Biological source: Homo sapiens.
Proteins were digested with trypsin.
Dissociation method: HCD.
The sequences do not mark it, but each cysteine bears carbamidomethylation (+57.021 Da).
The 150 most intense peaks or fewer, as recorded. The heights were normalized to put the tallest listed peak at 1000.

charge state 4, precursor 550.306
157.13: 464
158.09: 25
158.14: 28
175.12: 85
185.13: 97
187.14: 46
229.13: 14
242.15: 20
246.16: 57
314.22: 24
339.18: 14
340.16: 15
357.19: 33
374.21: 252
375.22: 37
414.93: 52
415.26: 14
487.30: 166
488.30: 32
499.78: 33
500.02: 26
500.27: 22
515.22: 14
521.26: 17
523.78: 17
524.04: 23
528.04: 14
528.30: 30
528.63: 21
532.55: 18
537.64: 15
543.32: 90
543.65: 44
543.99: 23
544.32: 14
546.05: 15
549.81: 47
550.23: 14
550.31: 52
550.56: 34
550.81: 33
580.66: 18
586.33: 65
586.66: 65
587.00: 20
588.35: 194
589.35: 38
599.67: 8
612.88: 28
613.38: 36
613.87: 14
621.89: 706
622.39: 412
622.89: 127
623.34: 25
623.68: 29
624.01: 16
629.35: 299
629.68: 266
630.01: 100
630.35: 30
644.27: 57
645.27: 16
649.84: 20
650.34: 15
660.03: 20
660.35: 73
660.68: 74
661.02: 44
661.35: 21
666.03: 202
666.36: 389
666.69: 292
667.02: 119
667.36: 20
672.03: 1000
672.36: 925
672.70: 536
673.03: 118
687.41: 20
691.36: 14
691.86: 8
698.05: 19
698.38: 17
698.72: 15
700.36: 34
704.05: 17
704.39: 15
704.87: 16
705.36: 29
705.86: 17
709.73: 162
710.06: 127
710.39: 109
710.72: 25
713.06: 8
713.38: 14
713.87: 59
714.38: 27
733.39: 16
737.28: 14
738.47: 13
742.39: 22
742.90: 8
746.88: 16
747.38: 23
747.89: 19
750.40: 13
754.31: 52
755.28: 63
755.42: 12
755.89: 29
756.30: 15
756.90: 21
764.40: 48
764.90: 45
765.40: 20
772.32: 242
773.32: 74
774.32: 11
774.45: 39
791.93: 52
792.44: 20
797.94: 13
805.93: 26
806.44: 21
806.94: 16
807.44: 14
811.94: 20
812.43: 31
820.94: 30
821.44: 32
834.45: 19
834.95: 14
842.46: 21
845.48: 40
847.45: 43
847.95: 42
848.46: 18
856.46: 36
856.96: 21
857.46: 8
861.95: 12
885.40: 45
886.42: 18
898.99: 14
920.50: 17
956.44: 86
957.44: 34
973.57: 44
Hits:
  ALQEENRDLRKASVTIQAR (0.99)
Molecular formula: C91H160N32O31 | Matched intensity: 69% | Species: Homo sapiens
Peak annotations:
157.13	a2
158.09	y1-NH3
158.14	a2 M+1
175.12	y1
185.13	b2
229.13	y2-NH3
242.15	int LQ
246.16	y2
357.19	y3-NH3
374.21	y3
375.22	y3 M+1
414.93	y11+++
415.26	y11+++ M+1
487.30	y4
488.30	y4 M+1
515.22	int ENRD
532.55	y18++++
543.32	y14+++
543.65	y14+++ M+1
543.99	y14+++ M+2
544.32	y14+++ M+3
546.05	precursor-NH3++++
550.31	precursor++++
550.56	precursor++++ M+1
586.33	y15+++
586.66	y15+++ M+1
587.00	y15+++ M+2
588.35	y5
589.35	y5 M+1
612.88	y11-H2O++
613.38	y11-H2O++ M+1
621.89	y11++
622.39	y11++ M+1
622.89	y11++ M+2
629.35	y16+++
629.68	y16+++ M+1
630.01	y16+++ M+2
630.35	y16+++ M+3
672.03	y17+++
672.36	y17+++ M+1
672.70	y17+++ M+2
673.03	y17+++ M+3
687.41	y6
709.73	y18+++
710.06	y18+++ M+1
710.39	y18+++ M+2
710.72	y18+++ M+3
774.45	y7
805.93	b14++
806.44	b14++ M+1
806.94	b14++ M+2
807.44	b14++ M+3
845.48	y8
847.45	b15-H2O++
847.95	b15-H2O++ M+1
848.46	b15-H2O++ M+2
856.46	b15++
856.96	b15++ M+1
857.46	b15++ M+2
956.44	b8
957.44	b8 M+1
973.57	y9